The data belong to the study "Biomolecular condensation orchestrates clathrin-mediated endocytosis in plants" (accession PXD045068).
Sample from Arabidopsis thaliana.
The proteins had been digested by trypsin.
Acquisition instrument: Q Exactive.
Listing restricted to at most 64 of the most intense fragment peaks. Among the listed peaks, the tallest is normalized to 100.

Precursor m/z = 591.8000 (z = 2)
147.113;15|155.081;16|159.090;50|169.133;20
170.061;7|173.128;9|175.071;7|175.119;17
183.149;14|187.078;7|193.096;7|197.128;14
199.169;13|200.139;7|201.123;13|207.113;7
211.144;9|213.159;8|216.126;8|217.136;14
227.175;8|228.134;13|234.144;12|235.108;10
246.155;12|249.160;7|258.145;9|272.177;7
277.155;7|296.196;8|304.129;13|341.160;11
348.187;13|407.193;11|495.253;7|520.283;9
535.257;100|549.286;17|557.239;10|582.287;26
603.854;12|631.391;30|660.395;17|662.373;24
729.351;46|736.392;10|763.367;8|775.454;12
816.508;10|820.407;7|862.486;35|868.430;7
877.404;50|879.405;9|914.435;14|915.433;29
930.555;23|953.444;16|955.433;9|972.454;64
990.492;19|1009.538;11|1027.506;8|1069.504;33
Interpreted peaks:
- 147.113: y(1) +K
- 234.144: y(2) +S
- 348.187: y(3) +N
- 495.253: y(4) +F
- 582.287: y(5) +S
- 729.351: y(6) +F
- 915.433: y(7) +W
- 972.454: y(8) +G
- 1069.504: y(9) +P
- 535.257: y(9)^2
- 211.144: b(2) +IP
- 955.433: y(8)-NH3
- 183.149: a(2)
- 341.160: internal-PGW
- 159.090: imm. W
Likeliest peptide: IPGWFSFNSK (99%)
PTMs: none
Formula: C58H79N13O14
Calculated mass: 1181.5869 Da
Precursor error: -1.3 ppm
Backbone bonds with an ion: 9 of 9
Measured neutral mass: 1181.585 Da
Order not shown by the fragments: none
Probable co-eluting peptide: SSFSLLSDLSK [z=2] - b(2) 175.071, y(5) 549.286, y(6) 662.373, y(7) 775.454, y(8) 862.486